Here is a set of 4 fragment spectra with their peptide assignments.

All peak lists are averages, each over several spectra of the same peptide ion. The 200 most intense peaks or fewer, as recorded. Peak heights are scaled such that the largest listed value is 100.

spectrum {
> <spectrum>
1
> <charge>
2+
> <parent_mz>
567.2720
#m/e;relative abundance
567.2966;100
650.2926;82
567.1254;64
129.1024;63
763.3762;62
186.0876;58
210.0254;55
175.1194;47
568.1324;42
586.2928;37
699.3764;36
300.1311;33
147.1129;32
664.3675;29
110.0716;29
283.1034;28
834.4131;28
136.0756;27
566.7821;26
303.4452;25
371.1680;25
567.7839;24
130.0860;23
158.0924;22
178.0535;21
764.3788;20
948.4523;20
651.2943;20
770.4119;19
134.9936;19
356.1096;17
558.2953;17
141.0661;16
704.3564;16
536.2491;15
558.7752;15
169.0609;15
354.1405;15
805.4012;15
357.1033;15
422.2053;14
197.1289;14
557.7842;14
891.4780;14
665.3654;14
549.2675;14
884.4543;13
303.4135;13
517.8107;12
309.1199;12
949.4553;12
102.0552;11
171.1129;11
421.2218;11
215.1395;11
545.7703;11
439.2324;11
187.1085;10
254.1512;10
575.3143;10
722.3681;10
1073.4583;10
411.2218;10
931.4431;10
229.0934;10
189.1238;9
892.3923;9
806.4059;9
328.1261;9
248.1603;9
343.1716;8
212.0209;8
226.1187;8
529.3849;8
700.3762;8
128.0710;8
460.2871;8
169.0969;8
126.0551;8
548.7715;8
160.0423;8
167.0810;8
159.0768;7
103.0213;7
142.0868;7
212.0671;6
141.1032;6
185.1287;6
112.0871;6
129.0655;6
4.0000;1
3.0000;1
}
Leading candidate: ANNAINDM(+15.99)VR 0.99
Explained peaks: 112.0871: R-NH3 immonium | 158.0924: a2 | 169.0609: b2-NH3 | 175.1194: y1 | 186.0876: b2 | 283.1034: b3-NH3 | 300.1311: b3 | 343.1716: a4 | 354.1405: b4-NH3 | 371.1680: b4 | 421.2218: y3 | 536.2491: y4 | 586.2928: y5-CH4SO | 650.2926: y5 | 651.2943: y5 isotope | 699.3764: y6-CH4SO | 700.3762: y6-CH4SO isotope | 763.3762: y6 | 764.3788: y6 isotope | 770.4119: y7-CH4SO | 834.4131: y7 | 884.4543: y8-CH4SO | 948.4523: y8 | 949.4553: y8 isotope

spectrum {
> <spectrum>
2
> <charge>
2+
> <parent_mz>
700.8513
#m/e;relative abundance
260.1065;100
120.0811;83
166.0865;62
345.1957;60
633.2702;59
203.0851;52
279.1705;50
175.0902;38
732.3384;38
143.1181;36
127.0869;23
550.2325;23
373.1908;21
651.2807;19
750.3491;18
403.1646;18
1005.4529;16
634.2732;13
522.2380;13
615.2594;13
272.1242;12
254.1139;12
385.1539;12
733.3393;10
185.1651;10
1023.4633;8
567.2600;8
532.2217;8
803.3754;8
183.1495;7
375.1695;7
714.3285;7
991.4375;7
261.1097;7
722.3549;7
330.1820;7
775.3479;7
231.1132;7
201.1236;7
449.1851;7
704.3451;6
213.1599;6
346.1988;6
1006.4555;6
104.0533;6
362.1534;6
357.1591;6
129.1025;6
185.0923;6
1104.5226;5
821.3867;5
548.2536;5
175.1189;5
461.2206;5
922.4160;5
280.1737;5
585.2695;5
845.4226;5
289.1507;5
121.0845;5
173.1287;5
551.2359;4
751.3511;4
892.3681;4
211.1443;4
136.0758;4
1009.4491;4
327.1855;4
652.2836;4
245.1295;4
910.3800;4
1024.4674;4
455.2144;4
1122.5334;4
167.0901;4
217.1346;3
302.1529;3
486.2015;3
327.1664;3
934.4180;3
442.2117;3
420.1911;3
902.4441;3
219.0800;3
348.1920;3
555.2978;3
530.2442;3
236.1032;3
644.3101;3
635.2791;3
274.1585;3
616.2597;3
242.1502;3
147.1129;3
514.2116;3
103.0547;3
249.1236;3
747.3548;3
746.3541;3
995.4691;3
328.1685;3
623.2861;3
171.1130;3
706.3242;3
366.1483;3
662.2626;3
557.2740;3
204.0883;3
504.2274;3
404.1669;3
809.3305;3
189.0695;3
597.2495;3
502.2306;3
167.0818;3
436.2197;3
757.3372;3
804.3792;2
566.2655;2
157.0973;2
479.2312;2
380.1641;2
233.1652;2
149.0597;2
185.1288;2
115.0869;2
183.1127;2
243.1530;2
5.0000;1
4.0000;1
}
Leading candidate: AMGIPSSMFTVIF 0.99
Explained peaks: 104.0533: M immonium | 120.0811: F immonium | 121.0845: F immonium isotope | 143.1181: int GI-CO | 157.0973: int PS-CO | 166.0865: y1 | 167.0818: int PS-H2O | 167.0901: y1 isotope | 171.1130: int GI | 173.1287: int TV-CO | 175.0902: a2 | 183.1127: int TV-H2O | 183.1495: int IP-CO | 185.0923: int PS | 185.1651: int VI-CO | 189.0695: int MG | 201.1236: int TV | 203.0851: b2 | 204.0883: b2 isotope | 211.1443: int IP | 213.1599: int VI | 219.0800: int SM | 231.1132: int FT-H2O | 249.1236: int FT | 254.1139: int PSS-H2O | 260.1065: b3 | 261.1097: b3 isotope | 272.1242: int PSS | 279.1705: y2 | 280.1737: y2 isotope | 302.1529: int MGI | 330.1820: int FTV-H2O | 345.1957: a4 | 346.1988: a4 isotope | 348.1920: int FTV | 362.1534: int MFT-H2O | 366.1483: int SMF | 373.1908: b4 | 380.1641: int MFT | 403.1646: int PSSM | 404.1669: int PSSM isotope | 479.2312: int MFTV | 550.2325: int PSSMF | 551.2359: int PSSMF isotope | 557.2740: b6 | 644.3101: b7 | 651.2807: int PSSMFT | 652.2836: int PSSMFT isotope | 747.3548: a8 | 757.3372: b8-H2O | 775.3479: b8 | 922.4160: b9 | 995.4691: a10 | 1005.4529: b10-H2O | 1006.4555: b10-H2O isotope | 1023.4633: b10 | 1024.4674: b10 isotope | 1104.5226: b11-H2O | 1122.5334: b11

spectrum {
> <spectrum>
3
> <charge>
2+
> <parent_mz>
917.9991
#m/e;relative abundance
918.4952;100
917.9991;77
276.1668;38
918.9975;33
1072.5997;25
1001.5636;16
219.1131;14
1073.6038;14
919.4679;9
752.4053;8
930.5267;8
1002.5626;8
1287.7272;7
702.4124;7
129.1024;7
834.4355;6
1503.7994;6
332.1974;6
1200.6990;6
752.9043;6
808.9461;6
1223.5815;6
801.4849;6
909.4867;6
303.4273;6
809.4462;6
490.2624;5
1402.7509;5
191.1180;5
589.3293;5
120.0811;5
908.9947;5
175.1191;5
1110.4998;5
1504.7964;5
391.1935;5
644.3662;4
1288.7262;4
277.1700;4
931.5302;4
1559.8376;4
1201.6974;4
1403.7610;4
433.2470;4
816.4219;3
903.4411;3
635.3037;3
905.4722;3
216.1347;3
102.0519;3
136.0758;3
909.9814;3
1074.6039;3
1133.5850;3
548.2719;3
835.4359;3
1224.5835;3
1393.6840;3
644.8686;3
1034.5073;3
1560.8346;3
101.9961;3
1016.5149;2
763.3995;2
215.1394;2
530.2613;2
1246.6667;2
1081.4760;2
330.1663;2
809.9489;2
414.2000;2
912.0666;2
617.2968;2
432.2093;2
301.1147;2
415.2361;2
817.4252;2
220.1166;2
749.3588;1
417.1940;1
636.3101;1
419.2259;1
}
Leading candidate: AFITDSKAAEVLVVDTR 0.99
Explained peaks: 102.0519: E immonium | 120.0811: F immonium | 175.1191: y1 | 191.1180: a2 | 215.1394: int IT | 216.1347: int SK | 219.1131: b2 | 220.1166: b2 isotope | 276.1668: y2 | 277.1700: y2 isotope | 330.1663: int ITD | 332.1974: b3 | 391.1935: y3 | 415.2361: b4-H2O | 417.1940: int ITDS | 432.2093: int TDSK | 433.2470: b4 | 490.2624: y4 | 530.2613: b5-H2O | 548.2719: b5 | 589.3293: y5 | 617.2968: b6-H2O | 635.3037: b6 | 636.3101: b6 isotope | 644.3662: y12++ | 644.8686: y12++ isotope | 702.4124: y6 | 752.4053: y14++ | 752.9043: y14++ isotope | 763.3995: b7 | 801.4849: y7 | 808.9461: y15++ | 809.4462: y15++ isotope | 809.9489: y15++ 2nd isotope | 816.4219: b8-H2O | 817.4252: b8-H2O isotope | 834.4355: b8 | 835.4359: b8 isotope | 905.4722: b9 | 908.9947: prec-H2O++ | 909.4867: prec-H2O++ isotope | 909.9814: prec-H2O++ 2nd isotope | 917.9991: prec++ | 918.4952: prec++ isotope | 918.9975: prec++ 2nd isotope | 930.5267: y8 | 931.5302: y8 isotope | 1001.5636: y9 | 1002.5626: y9 isotope | 1016.5149: b10-H2O | 1034.5073: b10 | 1072.5997: y10 | 1073.6038: y10 isotope | 1074.6039: y10 2nd isotope | 1133.5850: b11 | 1200.6990: y11 | 1201.6974: y11 isotope | 1246.6667: b12 | 1287.7272: y12 | 1288.7262: y12 isotope | 1402.7509: y13 | 1403.7610: y13 isotope | 1503.7994: y14 | 1504.7964: y14 isotope | 1559.8376: b15 | 1560.8346: b15 isotope

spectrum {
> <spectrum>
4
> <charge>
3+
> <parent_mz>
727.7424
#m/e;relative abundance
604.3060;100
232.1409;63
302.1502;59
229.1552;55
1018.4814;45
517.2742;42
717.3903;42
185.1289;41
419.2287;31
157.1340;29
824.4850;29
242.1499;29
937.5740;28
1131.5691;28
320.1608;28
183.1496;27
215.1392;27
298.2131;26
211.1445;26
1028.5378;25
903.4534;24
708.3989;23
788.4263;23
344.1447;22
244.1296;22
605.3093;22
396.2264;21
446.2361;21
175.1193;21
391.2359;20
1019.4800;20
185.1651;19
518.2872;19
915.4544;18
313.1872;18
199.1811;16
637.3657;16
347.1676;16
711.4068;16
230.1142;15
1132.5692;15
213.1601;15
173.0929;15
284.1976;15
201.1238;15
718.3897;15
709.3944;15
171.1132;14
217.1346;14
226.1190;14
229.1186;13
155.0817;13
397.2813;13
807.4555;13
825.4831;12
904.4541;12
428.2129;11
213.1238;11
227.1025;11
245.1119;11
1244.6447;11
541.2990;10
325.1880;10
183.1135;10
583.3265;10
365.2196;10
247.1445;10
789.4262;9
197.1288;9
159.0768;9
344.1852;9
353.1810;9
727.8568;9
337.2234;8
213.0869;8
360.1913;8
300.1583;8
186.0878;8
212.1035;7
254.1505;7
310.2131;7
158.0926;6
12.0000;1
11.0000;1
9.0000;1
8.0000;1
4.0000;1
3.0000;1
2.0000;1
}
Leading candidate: ALLVNAEILILDDALSAVDGR 0.99
Explained peaks: 157.1340: a2 | 158.0926: y1-NH3 | 159.0768: int SA | 171.1132: int AV | 175.1193: y1 | 183.1135: int LS-H2O | 185.1289: b2 | 185.1651: int LV-CO | 186.0878: int NA | 201.1238: int LS | 213.1601: int LV | 229.1186: int LD | 232.1409: y2 | 298.2131: b3 | 300.1583: int DAL | 344.1447: int LDD | 347.1676: y3 | 397.2813: b4 | 428.2129: int NAEI | 446.2361: y4 | 517.2742: y5 | 604.3060: y6 | 605.3093: y6 isotope | 711.4068: b7 | 717.3903: y7 | 718.3897: y7 isotope | 788.4263: y8 | 789.4262: y8 isotope | 807.4555: b8-NH3 | 824.4850: b8 | 825.4831: b8 isotope | 903.4534: y9 | 904.4541: y9 isotope | 937.5740: b9 | 1018.4814: y10 | 1019.4800: y10 isotope | 1131.5691: y11 | 1132.5692: y11 isotope | 1244.6447: y12

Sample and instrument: Source species: Escherichia coli. Acquired with HCD fragmentation.